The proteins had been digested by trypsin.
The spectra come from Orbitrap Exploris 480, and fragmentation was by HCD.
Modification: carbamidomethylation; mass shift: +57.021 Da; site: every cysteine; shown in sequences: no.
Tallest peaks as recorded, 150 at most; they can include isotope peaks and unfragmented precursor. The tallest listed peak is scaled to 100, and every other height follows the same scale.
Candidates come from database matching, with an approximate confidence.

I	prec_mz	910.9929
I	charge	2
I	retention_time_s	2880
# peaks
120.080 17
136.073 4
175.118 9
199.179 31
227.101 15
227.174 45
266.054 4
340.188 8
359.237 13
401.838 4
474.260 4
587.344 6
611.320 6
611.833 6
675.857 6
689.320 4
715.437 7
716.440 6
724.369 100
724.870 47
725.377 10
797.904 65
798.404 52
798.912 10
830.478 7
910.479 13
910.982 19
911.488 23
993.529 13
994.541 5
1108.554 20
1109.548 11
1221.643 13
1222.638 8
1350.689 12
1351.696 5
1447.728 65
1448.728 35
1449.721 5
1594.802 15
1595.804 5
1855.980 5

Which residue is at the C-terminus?
Arginine (R).

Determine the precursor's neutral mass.
1819.971 Da, where the mass equals 2 times (m/z − 1.00728).

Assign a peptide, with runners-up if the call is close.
{"IIFPEIDYDKIDALR": "firm"}

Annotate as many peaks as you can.
y12 2+ (724.37) | y12 (1447.73) | y13 2+ (797.90) | y13 2+ M+1 (798.40) | y12 2+ M+1 (724.87) | b2 (227.17) | y12 M+1 (1448.73) | a2 (199.18) | prec 2+ M+1 (911.49) | y9 (1108.55) | prec 2+ (910.98) | F immonium (120.08) | y13 (1594.80) | int. PE (227.10) | y3 (359.24) | y10 (1221.64) | y8 (993.53) | y11 (1350.69) | y13 2+ M+2 (798.91) | y12 2+ M+2 (725.38) | y1 (175.12) | y10 M+1 (1222.64) | y7 (830.48) | y6 (715.44) | y6 M+1 (716.44) | y5 (587.34) | y11 2+ (675.86) | y10 2+ (611.32) | y13 M+1 (1595.80) | y11 M+1 (1351.70) | y12 M+2 (1449.72) | y4 (474.26) | Y immonium (136.07)